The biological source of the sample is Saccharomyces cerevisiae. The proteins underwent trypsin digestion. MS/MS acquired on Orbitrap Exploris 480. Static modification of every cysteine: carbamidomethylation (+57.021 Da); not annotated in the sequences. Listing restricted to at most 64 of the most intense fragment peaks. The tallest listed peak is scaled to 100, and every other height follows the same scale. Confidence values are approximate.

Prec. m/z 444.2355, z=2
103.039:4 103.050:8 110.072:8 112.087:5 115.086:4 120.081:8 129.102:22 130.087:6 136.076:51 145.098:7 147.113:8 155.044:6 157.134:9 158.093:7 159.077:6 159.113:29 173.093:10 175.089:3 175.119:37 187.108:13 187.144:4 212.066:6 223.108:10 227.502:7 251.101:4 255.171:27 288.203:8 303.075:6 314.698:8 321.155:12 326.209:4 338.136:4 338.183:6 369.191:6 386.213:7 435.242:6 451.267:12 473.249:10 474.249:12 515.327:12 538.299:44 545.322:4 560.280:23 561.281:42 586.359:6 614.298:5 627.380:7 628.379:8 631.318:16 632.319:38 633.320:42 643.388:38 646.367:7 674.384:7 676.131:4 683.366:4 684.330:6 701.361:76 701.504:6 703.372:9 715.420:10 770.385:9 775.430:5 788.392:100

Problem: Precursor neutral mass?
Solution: 886.456 Da, the result of (m/z minus 1.00728) times 2.

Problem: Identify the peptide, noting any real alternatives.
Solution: VSYSLYR (0.99)

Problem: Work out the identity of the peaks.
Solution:
y1	175.119
y2	338.183
y3	451.267
y4	538.299
y5	701.361
y6	788.392
b2	187.108
y1-NH3	158.093
y2-NH3	321.155
y5-NH3	684.330
y6-H2O	770.385
a2	159.113
internal-SY-CO	223.108
internal-SY	251.101
internal-SYS	338.136
imm. R-NH3	112.087
imm. Y	136.076

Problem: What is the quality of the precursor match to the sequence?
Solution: With a calculated m/z of 444.2347, the error comes to +1.8 ppm.

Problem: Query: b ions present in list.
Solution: b2.

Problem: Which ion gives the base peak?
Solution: The annotation at m/z 788.392 is y6, which stands for the last 6 residues (SYSLYR), charge 1+.

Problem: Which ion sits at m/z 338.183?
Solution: The signal at m/z 338.183 corresponds to y2, namely the last 2 residues (YR), charge 1+.